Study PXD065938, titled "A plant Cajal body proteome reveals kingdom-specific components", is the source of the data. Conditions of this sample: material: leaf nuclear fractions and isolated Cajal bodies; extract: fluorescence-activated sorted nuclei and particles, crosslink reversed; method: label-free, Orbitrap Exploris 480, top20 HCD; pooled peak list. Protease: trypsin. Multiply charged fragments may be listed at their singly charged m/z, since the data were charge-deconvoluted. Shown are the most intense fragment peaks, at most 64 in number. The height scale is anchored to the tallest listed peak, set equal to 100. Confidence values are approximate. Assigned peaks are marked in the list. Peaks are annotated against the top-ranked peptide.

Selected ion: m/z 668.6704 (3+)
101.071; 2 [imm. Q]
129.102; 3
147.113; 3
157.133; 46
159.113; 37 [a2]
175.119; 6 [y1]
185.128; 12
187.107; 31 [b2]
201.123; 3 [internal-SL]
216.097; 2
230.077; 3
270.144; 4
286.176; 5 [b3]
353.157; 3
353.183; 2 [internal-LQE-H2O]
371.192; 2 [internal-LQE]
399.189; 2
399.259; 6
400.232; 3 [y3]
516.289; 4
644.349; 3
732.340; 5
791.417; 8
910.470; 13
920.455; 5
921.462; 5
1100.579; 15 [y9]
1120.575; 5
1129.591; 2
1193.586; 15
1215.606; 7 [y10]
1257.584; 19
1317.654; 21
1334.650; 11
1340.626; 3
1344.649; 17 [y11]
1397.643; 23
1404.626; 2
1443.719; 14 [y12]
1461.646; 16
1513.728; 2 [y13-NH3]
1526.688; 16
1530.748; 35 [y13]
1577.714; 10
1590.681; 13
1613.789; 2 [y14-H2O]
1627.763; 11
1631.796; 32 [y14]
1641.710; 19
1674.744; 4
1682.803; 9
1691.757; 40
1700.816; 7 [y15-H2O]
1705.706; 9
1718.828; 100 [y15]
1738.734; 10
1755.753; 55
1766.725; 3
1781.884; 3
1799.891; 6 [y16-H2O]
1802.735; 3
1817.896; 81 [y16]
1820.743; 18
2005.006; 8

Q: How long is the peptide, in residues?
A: It contains 18 residues.

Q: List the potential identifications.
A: SVVSTSVEDSSLQERPQR
Confidence in the match: high

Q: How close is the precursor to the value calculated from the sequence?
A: Error -1.3 ppm vs. calculated m/z 668.6713.

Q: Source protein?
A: Uncharacterized protein LOC104247217 (LOC104247217, A0A1U7YQI2, Nicotiana sylvestris), residues 241 to 258; it is shared, with other genes numbering 1.

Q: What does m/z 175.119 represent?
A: The ion observed at m/z 175.119 is y1. It represents the last residue (R), charge 1+.